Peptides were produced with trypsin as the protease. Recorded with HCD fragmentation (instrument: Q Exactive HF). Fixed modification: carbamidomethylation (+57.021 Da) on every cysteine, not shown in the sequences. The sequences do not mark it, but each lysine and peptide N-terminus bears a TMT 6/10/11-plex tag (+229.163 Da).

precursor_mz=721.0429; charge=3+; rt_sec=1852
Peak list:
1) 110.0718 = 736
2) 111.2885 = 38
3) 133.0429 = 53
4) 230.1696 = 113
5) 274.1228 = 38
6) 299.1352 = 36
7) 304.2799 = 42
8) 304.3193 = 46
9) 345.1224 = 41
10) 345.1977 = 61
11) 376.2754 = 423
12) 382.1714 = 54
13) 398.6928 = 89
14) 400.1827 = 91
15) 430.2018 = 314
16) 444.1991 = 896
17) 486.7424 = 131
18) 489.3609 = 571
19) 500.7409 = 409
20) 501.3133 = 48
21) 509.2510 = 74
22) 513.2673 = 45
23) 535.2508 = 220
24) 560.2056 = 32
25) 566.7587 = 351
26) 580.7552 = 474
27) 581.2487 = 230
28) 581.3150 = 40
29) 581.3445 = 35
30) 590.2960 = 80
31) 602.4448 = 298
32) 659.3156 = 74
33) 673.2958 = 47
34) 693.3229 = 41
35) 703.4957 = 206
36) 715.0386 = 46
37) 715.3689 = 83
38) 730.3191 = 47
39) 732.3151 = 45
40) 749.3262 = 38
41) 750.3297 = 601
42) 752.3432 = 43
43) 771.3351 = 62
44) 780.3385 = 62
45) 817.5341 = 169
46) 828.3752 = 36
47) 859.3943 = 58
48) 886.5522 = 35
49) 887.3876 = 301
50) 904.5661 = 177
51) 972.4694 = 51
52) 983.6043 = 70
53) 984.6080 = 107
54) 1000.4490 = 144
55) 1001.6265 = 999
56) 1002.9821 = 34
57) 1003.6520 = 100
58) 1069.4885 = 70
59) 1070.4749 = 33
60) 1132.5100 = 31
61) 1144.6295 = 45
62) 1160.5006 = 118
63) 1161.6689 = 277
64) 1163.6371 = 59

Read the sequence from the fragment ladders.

Since the precursor at m/z 721.0429 has charge 3+, its neutral mass is 2160.107 Da.

y series, C-terminal end first, starting from the mass of water plus a proton (19.018):
y1 376.2754: +357.2576 = K(+229.16)
y2 489.3609: +113.0855 = L/I
y3 602.4448: +113.0839 = L/I
y4 703.4957: +101.0509 = T
y5 817.5341: +114.0384 = N
y6 904.5661: +87.0320 = S
y7 1001.6265: +97.0604 = P
From the last y ion to the intact peptide (MH+): 1159.49 = a gap of unknown composition

b ladder from the N-terminus, baseline proton = 1.007:
b1 345.1977: +344.1904 = D with the terminal +229.16
b? 590.2960: +245.0983 = maybe M + N; order not shown
b? 750.3297: +160.0337 = C(+57.02)
b? 887.3876: +137.0579 = H
b? 1160.5006: +273.1130 = maybe C(+57.02) + L/I, or S + W; order not shown

So far the sequence reads D<245.0983>CH<273.1130>PSNTLLK, with masses in place of the unread parts. L = Leu or Ile.

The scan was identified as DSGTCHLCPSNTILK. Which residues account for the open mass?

- SGT: calculated 245.101, observed 245.0983
- LC[Carbamidomethyl]: calculated 273.115, observed 273.1130
Total: 2160.107 Da calculated, 2160.107 Da from the precursor.

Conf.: firm, 99%
Assignments: y7+ 1001.6265; b6++ 444.1991; immonium H 110.0718; b5+ 750.3297; y2+ 489.3609; b8++ 580.7552; y1+ 376.2754; b7++ 500.7409; b6+ 887.3876; y3+ 602.4448; y4+ 703.4957; y6+ 904.5661; y5+ 817.5341; b8+ 1160.5006; tag ion 230.1696; int PSNT 400.1827; precursor-NH3+++ 715.3689; b4+ 590.2960; y7-H2O+ 983.6043; b12++ 780.3385; b12-H2O++ 771.3351; b1+ 345.1977; a6+ 859.3943; immonium C(cam) 133.0429; y7++ 501.3133; precursor-H2O+++ 715.0386; b5-H2O+ 732.3151; int PSNTI 513.2673; y8-NH3+ 1144.6295; int CPS 345.1224; int LC 274.1228; int PSN 299.1352; b13-NH3++ 828.3752; y6-H2O+ 886.5522; a8+ 1132.5100